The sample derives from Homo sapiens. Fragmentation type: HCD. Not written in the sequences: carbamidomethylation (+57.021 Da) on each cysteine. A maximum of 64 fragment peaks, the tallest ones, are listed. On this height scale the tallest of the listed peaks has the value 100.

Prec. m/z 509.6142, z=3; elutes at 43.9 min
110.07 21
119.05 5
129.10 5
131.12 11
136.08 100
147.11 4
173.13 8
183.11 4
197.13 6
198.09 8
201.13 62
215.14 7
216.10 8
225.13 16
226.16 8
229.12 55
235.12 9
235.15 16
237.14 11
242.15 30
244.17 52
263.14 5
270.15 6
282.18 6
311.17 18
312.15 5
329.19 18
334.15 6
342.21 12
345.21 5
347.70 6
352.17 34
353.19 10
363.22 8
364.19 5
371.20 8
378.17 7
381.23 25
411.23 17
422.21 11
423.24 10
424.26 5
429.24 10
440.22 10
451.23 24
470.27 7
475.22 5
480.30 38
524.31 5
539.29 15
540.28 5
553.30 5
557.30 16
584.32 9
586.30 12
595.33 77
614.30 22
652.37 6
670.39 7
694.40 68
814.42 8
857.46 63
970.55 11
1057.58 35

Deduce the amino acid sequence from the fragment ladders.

Neutral precursor mass: 1525.821 Da, from m/z 509.6142 at charge 3+.

Beginning at water plus a proton (19.018), read the y ions from the C-terminus:
y1 147.11: +128.09 = K
y2 244.17: +97.06 = P
y3 381.23: +137.06 = H
y4 480.30: +99.07 = V
y5 595.33: +115.03 = D
y6 694.40: +99.07 = V
y7 857.46: +163.06 = Y
y8 970.55: +113.09 = L/I
y9 1057.58: +87.03 = S
MH+ exceeds the last y ion by 469.25, corresponding to a gap, left open

b ions in order from the N-terminus, measured from a proton (1.007):
b2 229.12: +228.11 = maybe D + L/I, or E + V, or M + P; order not shown
b3 342.21: +113.09 = L/I
b4 470.27: +128.06 = Q
b5 557.30: +87.03 = S
b6 670.39: +113.09 = L/I

These singly charged ions give only part of the sequence: <gap 228.11>LQSLYVDVHPK. L is written for L/I.

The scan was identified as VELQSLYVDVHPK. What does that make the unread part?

- VE: calculated 228.111, observed 228.11
Total: 1525.814 Da calculated, 1525.821 Da from the precursor.

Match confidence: 0.99
Peak identities:
y1+	147.11
y2+	244.17
y3+	381.23
y4+	480.30
y5+	595.33
y6+	694.40
y6++	347.70
y7+	857.46
y7++	429.24
y8+	970.55
y9+	1057.58
b2+	229.12
b3+	342.21
b4+	470.27
b5+	557.30
b6+	670.39
y1-H2O+	129.10
y2-H2O+	226.16
y3-H2O+	363.22
y10-H2O++	584.32
b5-H2O+	539.29
b6-H2O+	652.37
a2+	201.13
int(QS-H2O)	198.09
int(QS)	216.10
int(HP)	235.12
int(YV-CO)	235.15
int(VH)	237.14
int(LQ)	242.15
int(YV)	263.14
int(LQS-H2O)	311.17
int(LQS)	329.19
int(DVH)	352.17
int(ELQ-H2O)	353.19
int(ELQ)	371.20
int(YVD)	378.17
int(VDVH)	451.23
immonium H	110.07
immonium Y	136.08